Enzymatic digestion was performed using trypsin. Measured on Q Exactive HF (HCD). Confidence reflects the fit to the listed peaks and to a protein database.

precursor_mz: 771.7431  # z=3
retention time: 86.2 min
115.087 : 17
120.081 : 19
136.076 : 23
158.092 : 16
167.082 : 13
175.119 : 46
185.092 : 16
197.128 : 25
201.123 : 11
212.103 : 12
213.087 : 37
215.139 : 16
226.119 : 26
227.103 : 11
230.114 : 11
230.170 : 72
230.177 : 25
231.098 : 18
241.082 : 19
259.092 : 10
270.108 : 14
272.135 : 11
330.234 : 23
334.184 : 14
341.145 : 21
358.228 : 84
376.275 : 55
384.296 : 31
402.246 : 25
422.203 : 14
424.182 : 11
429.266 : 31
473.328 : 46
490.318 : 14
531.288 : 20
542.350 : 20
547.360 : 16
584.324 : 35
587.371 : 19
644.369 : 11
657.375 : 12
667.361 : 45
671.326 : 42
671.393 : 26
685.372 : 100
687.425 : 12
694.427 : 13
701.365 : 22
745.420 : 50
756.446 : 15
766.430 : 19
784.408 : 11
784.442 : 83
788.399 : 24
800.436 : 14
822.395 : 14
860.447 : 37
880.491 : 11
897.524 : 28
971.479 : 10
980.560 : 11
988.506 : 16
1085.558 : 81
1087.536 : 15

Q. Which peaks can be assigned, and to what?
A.
m/z 175.12: y1
m/z 402.25: y3
m/z 531.29: y4
m/z 644.37: y5
m/z 745.42: y6
m/z 860.45: y7
m/z 988.51: y8
m/z 1085.56: y9
m/z 358.23: b1
m/z 584.32: b3
m/z 685.37: b4
m/z 784.44: b5
m/z 897.52: b6
m/z 158.09: y1-NH3
m/z 272.14: y2-NH3
m/z 971.48: y8-NH3
m/z 667.36: b4-H2O
m/z 766.43: b5-H2O
m/z 880.49: b6-NH3
m/z 980.56: b7-H2O
m/z 330.23: a1
m/z 657.38: a4
m/z 756.45: a5
m/z 197.13: internal LT-H2O
m/z 201.12: internal TV
m/z 213.09: internal ET-H2O
m/z 215.14: internal LT
m/z 226.12: internal PQ
m/z 227.10: internal PE
m/z 231.10: internal ET
m/z 341.15: internal PQD
m/z 230.17: tag ion

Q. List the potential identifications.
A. [TMT6plex]-QPETVLTETPQDTIELNR 0.99

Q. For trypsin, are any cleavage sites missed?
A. The peptide contains none.

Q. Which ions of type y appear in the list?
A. y1, y3, y4, y5, y6, y7, y8 and y9.

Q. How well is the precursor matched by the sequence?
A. m/z calculated: 771.7427. Resulting error: +0.5 ppm.